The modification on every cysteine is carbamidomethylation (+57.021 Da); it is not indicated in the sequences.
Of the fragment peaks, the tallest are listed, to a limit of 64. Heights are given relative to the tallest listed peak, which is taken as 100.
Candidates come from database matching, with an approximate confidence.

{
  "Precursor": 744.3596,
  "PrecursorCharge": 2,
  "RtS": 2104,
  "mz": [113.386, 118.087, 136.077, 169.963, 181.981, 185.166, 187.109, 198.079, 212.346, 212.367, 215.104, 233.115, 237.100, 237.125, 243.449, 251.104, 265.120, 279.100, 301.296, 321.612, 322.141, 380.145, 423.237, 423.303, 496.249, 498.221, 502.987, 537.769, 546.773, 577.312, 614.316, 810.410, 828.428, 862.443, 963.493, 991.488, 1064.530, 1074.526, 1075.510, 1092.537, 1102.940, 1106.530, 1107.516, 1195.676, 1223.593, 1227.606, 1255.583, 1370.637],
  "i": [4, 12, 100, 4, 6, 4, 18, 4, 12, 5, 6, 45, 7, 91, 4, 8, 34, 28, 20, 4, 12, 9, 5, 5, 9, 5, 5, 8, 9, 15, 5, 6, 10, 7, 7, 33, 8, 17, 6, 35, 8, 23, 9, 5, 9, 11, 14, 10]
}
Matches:
1. TYGVRPSTETYDV - confident, 99%
PTMs: none; Formula: C65H98N16O24; Theoretical neutral mass: 1486.6940 Da; Error: +7.2 ppm; Share of listed intensity explained: 71%; Bond coverage: 8 of 12; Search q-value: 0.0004; From protein: Aggrecan core protein (ACAN, P16112); Specificity: one end was not made by the enzyme
Peak annotations: 118.087 = y1 | 136.077 = Y immonium | 215.104 = y2-H2O | 233.115 = y2 | 237.125 = a2 | 251.104 = int(YD-CO) | 265.120 = b2 | 279.100 = int(YD) | 322.141 = b3 | 380.145 = int(TYD) | 496.249 = b9²⁺ | 537.769 = b10-H2O²⁺ | 546.773 = b10²⁺ | 577.312 = b5 | 862.443 = b8 | 963.493 = a9 | 991.488 = b9 | 1074.526 = b10-H2O | 1075.510 = b10-NH3 | 1092.537 = b10 | 1223.593 = y11 | 1370.637 = b12

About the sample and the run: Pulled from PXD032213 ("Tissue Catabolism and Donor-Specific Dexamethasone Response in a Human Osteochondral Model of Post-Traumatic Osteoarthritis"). The sample is from Homo sapiens. Sample conditions: material: explant culture medium; clinical group: normal (Collins grade 0-1); treatment: mechanical injury + TNF-alpha/IL-6/sIL-6R; dose: 60% strain impact; 25 ng/mL TNF-alpha + 50 ng/mL IL-6 + 250 ng/mL sIL-6R; time: pooled medium days 3-21; medium: low-glucose phenol red-free DMEM. Protease: trypsin. Data were collected with HCD fragmentation on Q Exactive HF-X.